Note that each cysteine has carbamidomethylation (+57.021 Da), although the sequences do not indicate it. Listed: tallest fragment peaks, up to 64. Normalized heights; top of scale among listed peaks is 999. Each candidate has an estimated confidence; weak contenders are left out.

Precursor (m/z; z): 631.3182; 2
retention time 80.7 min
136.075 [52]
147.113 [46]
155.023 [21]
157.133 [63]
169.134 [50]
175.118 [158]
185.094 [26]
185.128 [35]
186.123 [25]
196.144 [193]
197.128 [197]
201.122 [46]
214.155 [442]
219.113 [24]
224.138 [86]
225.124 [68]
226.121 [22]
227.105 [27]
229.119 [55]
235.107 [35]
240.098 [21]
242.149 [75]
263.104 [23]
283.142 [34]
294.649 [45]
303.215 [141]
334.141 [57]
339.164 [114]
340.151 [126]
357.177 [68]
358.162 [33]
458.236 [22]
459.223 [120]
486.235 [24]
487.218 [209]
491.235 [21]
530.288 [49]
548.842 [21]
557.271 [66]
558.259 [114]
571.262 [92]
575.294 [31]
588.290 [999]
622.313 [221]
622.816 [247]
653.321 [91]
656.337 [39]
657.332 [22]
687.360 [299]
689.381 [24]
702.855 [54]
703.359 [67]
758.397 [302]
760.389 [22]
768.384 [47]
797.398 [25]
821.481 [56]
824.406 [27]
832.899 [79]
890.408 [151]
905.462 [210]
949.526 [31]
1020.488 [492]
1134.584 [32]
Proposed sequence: QIDFAVPANMR
ID confidence: high
Precursor mass error: -5.3 ppm
Matched intensity: 75%
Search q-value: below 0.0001
Protein: Persulfide dioxygenase ETHE1, mitochondrial (Ethe1, A0A8C2LC08)
Location: 236-246
Species: Cricetulus griseus
Precursor neutral mass: 1260.622 Da
Stretches of unproven order: Q1-I2, A8-M10
Annotation:
| m/z | ion |
|---|---|
| 175.12 | y1 |
| 491.24 | y4 |
| 588.29 | y5 |
| 294.65 | y5^2 |
| 687.36 | y6 |
| 758.40 | y7 |
| 905.46 | y8 |
| 1020.49 | y9 |
| 242.15 | b2 |
| 357.18 | b3 |
| 571.26 | y5-NH3 |
| 224.14 | b2-H2O |
| 225.12 | b2-NH3 |
| 339.16 | b3-H2O |
| 340.15 | b3-NH3 |
| 486.24 | b4-H2O |
| 487.22 | b4-NH3 |
| 557.27 | b5-H2O |
| 558.26 | b5-NH3 |
| 656.34 | b6-H2O |
| 214.16 | a2 |
| 622.31 | precursor-H2O^2 |
| 169.13 | internal VP-CO |
| 197.13 | internal VP |
| 201.12 | internal ID-CO |
| 219.11 | internal FA |
| 229.12 | internal ID |
| 235.11 | internal DF-CO |
| 263.10 | internal DF |
| 334.14 | internal DFA |
| 622.82 | precursor-H2O^2+i |

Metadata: Source organism: Cricetulus griseus. Proteolytic enzyme: trypsin. Spectra were acquired by HCD fragmentation; the instrument was Orbitrap Eclipse.